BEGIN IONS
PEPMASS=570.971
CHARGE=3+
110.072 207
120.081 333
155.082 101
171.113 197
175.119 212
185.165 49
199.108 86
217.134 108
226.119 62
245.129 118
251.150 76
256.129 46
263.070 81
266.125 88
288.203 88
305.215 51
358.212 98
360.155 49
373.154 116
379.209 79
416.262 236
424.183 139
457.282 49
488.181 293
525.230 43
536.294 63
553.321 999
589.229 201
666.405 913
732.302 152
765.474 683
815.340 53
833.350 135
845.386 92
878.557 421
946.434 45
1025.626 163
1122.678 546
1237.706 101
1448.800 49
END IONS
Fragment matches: 175.119 -> y1 +R; 288.203 -> y2 +L; 416.262 -> y3 +Q; 553.321 -> y4 +H; 666.405 -> y5 +L; 765.474 -> y6 +V; 878.557 -> y7 +L; 1025.626 -> y8 +F; 1122.678 -> y9 +P; 1237.706 -> y10 +D; 199.108 -> b2 +TP; 256.129 -> b3 +G; 589.229 -> b6 +AM(ox)D; 833.350 -> b8 +PF; 946.434 -> b9 +L; 536.294 -> y4-NH3; 1448.800 -> y13-CH4SO; 525.230 -> b6-CH4SO; 815.340 -> b8-H2O; 171.113 -> a2; 155.082 -> internal-PG; 217.134 -> internal-PF-CO; 226.119 -> internal-PGA; 245.129 -> internal-PF; 251.150 -> internal-LH; 263.070 -> internal-M(ox)D; 266.125 -> internal-HQ; 358.212 -> internal-PFL; 360.155 -> internal-DPF; 373.154 -> internal-PGAM(ox); 379.209 -> internal-LHQ; 457.282 -> internal-PFLV; 488.181 -> internal-PGAM(ox)D; 110.072 -> H immonium; 120.081 -> F immonium
Proposed sequence: TPGAM(ox)DPFLVLHQLR [95%]
Modified residues: oxidation on M5 | Cleavages seen: 12 of 14 | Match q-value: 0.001 | Residues the ladder does not order: T1-P2, A4-M5

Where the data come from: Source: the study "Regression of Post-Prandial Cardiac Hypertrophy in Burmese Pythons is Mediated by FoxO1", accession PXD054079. Source species: Python bivittatus. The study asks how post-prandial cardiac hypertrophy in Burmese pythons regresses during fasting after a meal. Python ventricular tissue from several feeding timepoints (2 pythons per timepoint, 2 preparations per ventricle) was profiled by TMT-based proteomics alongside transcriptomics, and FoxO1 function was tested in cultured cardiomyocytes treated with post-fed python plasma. Sample conditions: material: heart ventricle tissue; mixed: pooled feeding timepoints (TMT multiplex). Proteins were subjected to digestion with trypsin. The measurements were made on Q Exactive HF-X. The peak lists were processed by MaxQuant, which moves fragments of known charge to their 1+ m/z.